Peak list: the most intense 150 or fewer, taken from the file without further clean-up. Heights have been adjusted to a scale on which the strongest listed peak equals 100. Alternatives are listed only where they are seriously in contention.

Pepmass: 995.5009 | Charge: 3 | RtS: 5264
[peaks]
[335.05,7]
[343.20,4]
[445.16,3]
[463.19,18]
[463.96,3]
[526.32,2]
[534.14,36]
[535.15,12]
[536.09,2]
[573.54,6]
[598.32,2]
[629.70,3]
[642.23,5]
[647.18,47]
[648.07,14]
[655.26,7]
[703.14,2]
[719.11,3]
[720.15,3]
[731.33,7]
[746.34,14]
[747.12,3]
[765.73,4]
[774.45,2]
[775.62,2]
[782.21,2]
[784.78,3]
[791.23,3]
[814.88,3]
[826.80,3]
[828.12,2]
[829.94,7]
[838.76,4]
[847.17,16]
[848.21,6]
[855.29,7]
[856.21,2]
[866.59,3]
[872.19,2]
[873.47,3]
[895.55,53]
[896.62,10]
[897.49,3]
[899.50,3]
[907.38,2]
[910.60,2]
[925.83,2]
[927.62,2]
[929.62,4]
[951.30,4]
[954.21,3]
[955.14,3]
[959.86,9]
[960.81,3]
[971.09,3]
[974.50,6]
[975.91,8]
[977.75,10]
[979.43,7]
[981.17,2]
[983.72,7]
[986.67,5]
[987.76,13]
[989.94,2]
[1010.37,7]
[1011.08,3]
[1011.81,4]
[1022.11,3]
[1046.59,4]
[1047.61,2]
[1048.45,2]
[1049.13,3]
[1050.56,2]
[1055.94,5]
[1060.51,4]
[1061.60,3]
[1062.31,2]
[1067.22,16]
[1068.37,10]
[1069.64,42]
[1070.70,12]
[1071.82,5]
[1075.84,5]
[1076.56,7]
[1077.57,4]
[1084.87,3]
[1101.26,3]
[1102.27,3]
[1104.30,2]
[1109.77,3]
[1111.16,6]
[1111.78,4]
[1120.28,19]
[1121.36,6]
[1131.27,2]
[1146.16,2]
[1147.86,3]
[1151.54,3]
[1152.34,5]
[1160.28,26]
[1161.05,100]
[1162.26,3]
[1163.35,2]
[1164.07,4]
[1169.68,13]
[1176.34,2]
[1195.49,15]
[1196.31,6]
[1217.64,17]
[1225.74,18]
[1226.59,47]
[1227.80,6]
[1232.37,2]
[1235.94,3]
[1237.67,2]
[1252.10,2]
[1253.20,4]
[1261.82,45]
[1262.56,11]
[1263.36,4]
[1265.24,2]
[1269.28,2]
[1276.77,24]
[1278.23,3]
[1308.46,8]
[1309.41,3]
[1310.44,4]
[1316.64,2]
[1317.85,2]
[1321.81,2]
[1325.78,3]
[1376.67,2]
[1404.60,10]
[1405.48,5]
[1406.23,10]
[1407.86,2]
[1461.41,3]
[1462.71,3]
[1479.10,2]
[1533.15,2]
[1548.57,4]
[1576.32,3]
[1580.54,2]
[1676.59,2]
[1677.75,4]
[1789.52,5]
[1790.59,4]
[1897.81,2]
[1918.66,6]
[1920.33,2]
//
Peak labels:
335.05  y2
343.20  b1
463.19  y3
526.32  a3
534.14  y4
535.15  y4 13C
647.18  y5
648.07  y5 13C
655.26  b4
746.34  y6
847.17  y7
848.21  y7 13C
895.55  b14^2+
959.86  b15^2+
987.76  b16^2+
1010.37  y8
1067.22  y9
1068.37  y9 13C
1069.64  b17^2+
1120.28  b18^2+
1161.05  b19-H2O^2+ or b19-NH3^2+
1169.68  b19^2+
1195.49  y10
1196.31  y10 13C
1226.59  b20^2+
1261.82  b21^2+
1276.77  b9
1308.46  y11
1309.41  y11 13C
1404.60  b10
1405.48  b10 13C
1548.57  b12
1580.54  y14
1676.59  b13
Interpretation: (+229.16)-LPNTC(+57.02)NFSIQGSQLQGYTVLAQC(+57.02)R
Estimated probability: 0.99
Modifications: a TMT 6/10/11-plex tag on the N-terminus, carbamidomethylation on C5 and carbamidomethylation on C23; Precursor mass error: -1.3 ppm; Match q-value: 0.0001; Protein's organism: Mus musculus; Precursor neutral mass: 2983.481 Da

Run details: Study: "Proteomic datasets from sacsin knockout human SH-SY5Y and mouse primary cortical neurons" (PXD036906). The sample material stems from Mus musculus. The peptides result from digestion with trypsin. How were the ions fragmented? By CID. Fragment m/z values are accurate only to about 0.5.